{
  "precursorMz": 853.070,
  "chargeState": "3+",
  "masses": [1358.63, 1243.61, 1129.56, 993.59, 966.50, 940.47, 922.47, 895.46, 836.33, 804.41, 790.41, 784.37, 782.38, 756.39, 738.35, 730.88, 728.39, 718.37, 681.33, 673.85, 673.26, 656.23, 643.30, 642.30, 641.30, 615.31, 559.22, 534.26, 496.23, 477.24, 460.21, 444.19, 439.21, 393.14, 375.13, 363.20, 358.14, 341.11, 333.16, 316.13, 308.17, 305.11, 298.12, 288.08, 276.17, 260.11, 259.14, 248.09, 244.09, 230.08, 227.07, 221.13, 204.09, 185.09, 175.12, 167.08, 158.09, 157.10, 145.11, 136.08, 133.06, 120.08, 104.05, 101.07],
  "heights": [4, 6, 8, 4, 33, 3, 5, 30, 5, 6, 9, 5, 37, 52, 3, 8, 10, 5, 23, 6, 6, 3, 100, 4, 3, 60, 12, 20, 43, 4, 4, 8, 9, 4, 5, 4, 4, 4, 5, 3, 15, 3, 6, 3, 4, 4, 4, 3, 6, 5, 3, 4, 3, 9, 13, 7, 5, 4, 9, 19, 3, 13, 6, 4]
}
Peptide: [iTRAQ4plex]-YMGFIPSMQDNYALTFGNSTR
Certainty: almost certain
Modified residues: an iTRAQ 4-plex tag on the N-terminus
Formula: C111[13C]3H169N28[15N]O34S2
Backbone bonds with an ion: 18 of 20
Source protein: Ciliary microtubule inner protein 2A (Cimip2a, Q9D4K5)
Termini: one end was not made by the enzyme
Order not fixed by the main ion series: P6-S7, M8-Q9
Assignments: y1+ = 175.12 | y2+ = 276.17 | y3+ = 363.20 | y4+ = 477.24 | y5+ = 534.26 | y6+ = 681.33 | y7+ = 782.38 | y8+ = 895.46 | y9+ = 966.50 | y10+ = 1129.56 | y11+ = 1243.61 | y12+ = 1358.63 | b1+ = 308.17 | b2+ = 439.21 | b3+ = 496.23 | b4+ = 643.30 | b5+ = 756.39 | b7+ = 940.47 | y1-NH3+ = 158.09 | y2-NH3+ = 259.14 | y4-NH3+ = 460.21 | b7-H2O+ = 922.47 | a4+ = 615.31 | a5+ = 728.39 | internal PS-CO = 157.10 | internal PS-H2O = 167.08 | internal PS = 185.09 | internal DN = 230.08 | internal QD = 244.09 | internal MQ = 260.11 | internal PSM-H2O = 298.12 | internal PSM = 316.13 | internal QDN = 358.14 | internal MQD = 375.13 | internal DNY = 393.14 | internal PSMQ = 444.19 | internal PSMQD = 559.22 | internal PSMQDN = 673.26 | imm. Q = 101.07 | imm. M = 104.05 | imm. F = 120.08 | imm. Y = 136.08 | intact tag = 145.11

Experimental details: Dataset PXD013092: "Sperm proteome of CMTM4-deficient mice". Taxon: Mus musculus. Experimental condition: material: sperm; itraq mix: Cmtm4 knockout and wild type. Digestion: trypsin. The measurements were made on Q Exactive.